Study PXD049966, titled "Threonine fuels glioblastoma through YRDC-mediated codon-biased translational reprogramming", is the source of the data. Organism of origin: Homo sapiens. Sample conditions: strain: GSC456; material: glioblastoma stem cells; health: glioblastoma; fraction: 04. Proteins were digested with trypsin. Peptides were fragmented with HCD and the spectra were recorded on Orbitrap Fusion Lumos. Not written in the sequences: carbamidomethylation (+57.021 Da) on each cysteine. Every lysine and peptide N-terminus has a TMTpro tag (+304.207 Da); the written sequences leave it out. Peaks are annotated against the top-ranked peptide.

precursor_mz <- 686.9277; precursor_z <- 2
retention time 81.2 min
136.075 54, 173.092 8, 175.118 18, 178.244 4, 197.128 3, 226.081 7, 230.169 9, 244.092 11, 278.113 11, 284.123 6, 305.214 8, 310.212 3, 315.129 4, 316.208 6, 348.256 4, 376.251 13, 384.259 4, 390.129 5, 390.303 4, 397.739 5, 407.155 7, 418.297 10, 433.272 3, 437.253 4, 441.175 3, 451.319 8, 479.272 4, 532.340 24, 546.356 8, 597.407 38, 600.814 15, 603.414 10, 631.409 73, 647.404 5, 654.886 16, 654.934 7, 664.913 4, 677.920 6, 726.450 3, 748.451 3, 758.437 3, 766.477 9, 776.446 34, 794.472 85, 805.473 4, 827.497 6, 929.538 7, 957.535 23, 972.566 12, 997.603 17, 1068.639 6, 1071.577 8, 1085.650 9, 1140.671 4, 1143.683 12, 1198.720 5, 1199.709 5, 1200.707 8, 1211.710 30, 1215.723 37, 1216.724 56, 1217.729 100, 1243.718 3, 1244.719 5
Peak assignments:
175.118	y1
597.407	y5
726.450	y6
827.497	y7
997.603	y9
376.251	b1
433.272	b2
546.356	b3
647.404	b4
776.446	b5
972.566	b7
1085.650	b8
384.259	y3-NH3
758.437	b5-H2O
348.256	a1
748.451	a5
677.920	prec-H2O^2+
310.212	int PVL
305.214	cleaved tag
Candidates, best first:
  AGLTEPVLIR, 99%
Modifications: only the fixed ones
Formula: C56[13C]7H110N14[15N]2O17
Precursor error: -0.1 ppm
Intensity explained: 21%
Bonds covered: 8 of 9
Source protein: ATP-dependent RNA helicase DDX54 (DDX54, Q8TDD1)
Protein positions: 291-300
Species: Homo sapiens
Measured neutral mass: 1371.841 Da